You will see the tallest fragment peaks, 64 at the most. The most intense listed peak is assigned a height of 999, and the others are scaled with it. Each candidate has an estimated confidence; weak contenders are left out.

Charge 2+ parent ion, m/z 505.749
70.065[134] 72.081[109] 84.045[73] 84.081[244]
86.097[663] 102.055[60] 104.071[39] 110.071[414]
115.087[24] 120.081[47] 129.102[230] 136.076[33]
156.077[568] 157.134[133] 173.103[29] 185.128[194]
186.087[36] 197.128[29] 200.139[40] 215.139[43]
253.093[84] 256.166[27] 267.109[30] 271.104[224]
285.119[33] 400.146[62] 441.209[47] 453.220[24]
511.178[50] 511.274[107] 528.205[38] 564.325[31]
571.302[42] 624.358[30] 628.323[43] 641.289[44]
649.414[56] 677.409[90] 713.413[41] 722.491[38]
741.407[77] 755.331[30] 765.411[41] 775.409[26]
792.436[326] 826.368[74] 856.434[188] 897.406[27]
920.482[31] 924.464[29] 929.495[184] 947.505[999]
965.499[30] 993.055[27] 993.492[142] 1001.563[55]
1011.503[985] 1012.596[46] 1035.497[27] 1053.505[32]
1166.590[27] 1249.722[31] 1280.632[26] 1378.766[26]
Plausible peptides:
1. IAANIQDEH (near certain, 99%)
Chemical formula: C42H67N13O16
Calculated mass: 1009.4829 Da
Matched intensity: 32%
Bonds covered: 8 of 8
Observed mass: 1009.483 Da
Order not shown by the fragments: none
Ion assignments:
70.065[134] [?] 72.081[109] [?] 84.045[73] [imm. E-H2O] 84.081[244] [?]
86.097[663] [imm. L/I] 102.055[60] [imm. E] 104.071[39] [?] 110.071[414] [imm. H]
115.087[24] [?] 120.081[47] [?] 129.102[230] [?] 136.076[33] [?]
156.077[568] [y1] 157.134[133] [a2] 173.103[29] [?] 185.128[194] [b2]
186.087[36] [?] 197.128[29] [?] 200.139[40] [?] 215.139[43] [?]
253.093[84] [?] 256.166[27] [b3] 267.109[30] [y2-H2O] 271.104[224] [?]
285.119[33] [y2] 400.146[62] [y3] 441.209[47] [?] 453.220[24] [?]
511.178[50] [y4-NH3] 511.274[107] [?] 528.205[38] [y4] 564.325[31] [?]
571.302[42] [?] 624.358[30] [?] 628.323[43] [?] 641.289[44] [y5]
649.414[56] [?] 677.409[90] [?] 713.413[41] [?] 722.491[38] [?]
741.407[77] [?] 755.331[30] [y6] 765.411[41] [?] 775.409[26] [?]
792.436[326] [?] 826.368[74] [y7] 856.434[188] [?] 897.406[27] [y8]
920.482[31] [?] 924.464[29] [?] 929.495[184] [?] 947.505[999] [?]
965.499[30] [?] 993.055[27] [?] 993.492[142] [?] 1001.563[55] [?]
1011.503[985] [?] 1012.596[46] [?] 1035.497[27] [?] 1053.505[32] [?]
1166.590[27] [?] 1249.722[31] [?] 1280.632[26] [?] 1378.766[26] [?]
Probable co-eluting peptide: RM(+15.99)GPLGLDH/2 at m/z 506.26, with y2 271.104, y4 441.209, b5 571.302, b6 628.323, b7 741.407, b8 856.434

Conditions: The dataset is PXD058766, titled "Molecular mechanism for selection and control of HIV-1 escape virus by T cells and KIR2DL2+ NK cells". Organisms in this study: Homo sapiens and Human immunodeficiency virus 1. Recorded for this sample: strain: CD4.221-C*12:02; material: B lymphoblastoid cells; treatment: HIV-1 NL4-3 PolV472A infection; genotype: virus Pol V472A mutant; time: 3 days post infection; extract: HLA class I peptides (W6/32 immunoprecipitation); fraction: odd fraction pool. Peptides analyzed as is, no protease digest. Instrument for these spectra: Q Exactive HF.